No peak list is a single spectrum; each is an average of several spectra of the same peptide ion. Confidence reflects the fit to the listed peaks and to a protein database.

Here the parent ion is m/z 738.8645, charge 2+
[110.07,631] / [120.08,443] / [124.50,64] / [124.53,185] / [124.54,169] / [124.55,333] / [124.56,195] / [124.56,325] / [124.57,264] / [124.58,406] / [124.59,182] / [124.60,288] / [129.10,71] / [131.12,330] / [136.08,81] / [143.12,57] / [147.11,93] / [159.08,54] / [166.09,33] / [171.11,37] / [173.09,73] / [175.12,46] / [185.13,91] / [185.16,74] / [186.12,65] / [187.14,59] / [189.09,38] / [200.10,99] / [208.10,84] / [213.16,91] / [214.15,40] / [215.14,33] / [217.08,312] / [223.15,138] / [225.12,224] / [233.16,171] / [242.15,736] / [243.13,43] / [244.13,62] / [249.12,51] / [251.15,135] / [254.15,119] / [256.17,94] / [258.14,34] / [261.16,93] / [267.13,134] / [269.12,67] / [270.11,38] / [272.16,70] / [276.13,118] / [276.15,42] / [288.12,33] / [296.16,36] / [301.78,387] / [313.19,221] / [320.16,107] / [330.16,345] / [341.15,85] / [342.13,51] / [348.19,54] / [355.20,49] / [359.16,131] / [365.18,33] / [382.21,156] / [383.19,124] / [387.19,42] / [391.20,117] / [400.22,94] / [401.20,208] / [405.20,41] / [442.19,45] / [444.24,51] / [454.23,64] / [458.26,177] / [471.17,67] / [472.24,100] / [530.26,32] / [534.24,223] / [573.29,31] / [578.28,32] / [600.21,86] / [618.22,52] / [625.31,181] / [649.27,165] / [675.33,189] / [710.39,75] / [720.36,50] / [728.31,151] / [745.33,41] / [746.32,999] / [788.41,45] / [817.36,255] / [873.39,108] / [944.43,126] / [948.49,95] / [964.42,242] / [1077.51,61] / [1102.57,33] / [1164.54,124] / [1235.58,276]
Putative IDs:
#1 IQASLFAPN[Deamidated]EEEK [very strong]
Matched intensity: 38%
Annotation:
- y1, 147.11
- y2, 276.15
- y3, 405.20
- y4, 534.24
- y5, 649.27
- y6, 746.32
- y7, 817.36
- y8, 964.42
- y9, 1077.51
- y10, 1164.54
- y11, 1235.58
- b2, 242.15
- b3, 313.19
- b4, 400.22
- y1-H2O, 129.10
- y2-H2O, 258.14
- y3-H2O, 387.19
- y6-H2O, 728.31
- b2-NH3, 225.12
- b3-NH3, 296.16
- b4-H2O, 382.21
- b4-NH3, 383.19
- a2, 214.15
- internal ASL-H2O, 254.15
- internal ASL, 272.16
- internal PN[Deamidated]E, 342.13
- internal SLF, 348.19
- internal PN[Deamidated]EE, 471.17
- internal PN[Deamidated]EEE, 600.21
- immonium F, 120.08

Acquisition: The sample material stems from Escherichia coli. Fragmentation: HCD.